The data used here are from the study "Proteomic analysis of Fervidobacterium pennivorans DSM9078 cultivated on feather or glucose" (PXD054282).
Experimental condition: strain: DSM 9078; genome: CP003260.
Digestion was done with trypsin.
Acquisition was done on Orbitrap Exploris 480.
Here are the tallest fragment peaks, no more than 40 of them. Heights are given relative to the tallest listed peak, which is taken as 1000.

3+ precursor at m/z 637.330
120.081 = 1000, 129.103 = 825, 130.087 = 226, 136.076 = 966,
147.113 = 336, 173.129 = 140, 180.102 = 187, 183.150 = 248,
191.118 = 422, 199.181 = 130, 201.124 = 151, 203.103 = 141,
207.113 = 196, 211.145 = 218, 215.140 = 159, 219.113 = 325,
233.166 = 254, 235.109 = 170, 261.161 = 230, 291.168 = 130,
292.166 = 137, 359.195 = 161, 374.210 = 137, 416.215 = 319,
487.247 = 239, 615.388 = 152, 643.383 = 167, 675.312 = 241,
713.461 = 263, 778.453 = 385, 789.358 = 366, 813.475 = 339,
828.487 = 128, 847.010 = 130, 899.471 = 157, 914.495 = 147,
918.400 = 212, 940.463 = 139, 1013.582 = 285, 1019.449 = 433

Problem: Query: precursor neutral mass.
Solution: The value is 1908.968 Da, the product of (m/z − 1.00728) and 3.

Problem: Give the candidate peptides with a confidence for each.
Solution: YKLPLYITENGMAGPDK, 99%

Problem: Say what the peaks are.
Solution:
147.11: y1
359.20: y3
180.10: y3²⁺
416.22: y4
675.31: y7
789.36: y8
918.40: y9
1019.45: y10
292.17: b2
615.39: b5
778.45: b6
129.10: y1-H2O
130.09: y1-NH3
374.21: int(PLY)
136.08: Y immonium

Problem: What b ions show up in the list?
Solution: b2, b5 and b6.

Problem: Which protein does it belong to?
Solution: Beta-glucosidase (Ferpe_0040, H9U9K9), residues 341 to 357.

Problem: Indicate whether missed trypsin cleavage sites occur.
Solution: Missed cleavage count: 1; located after K2.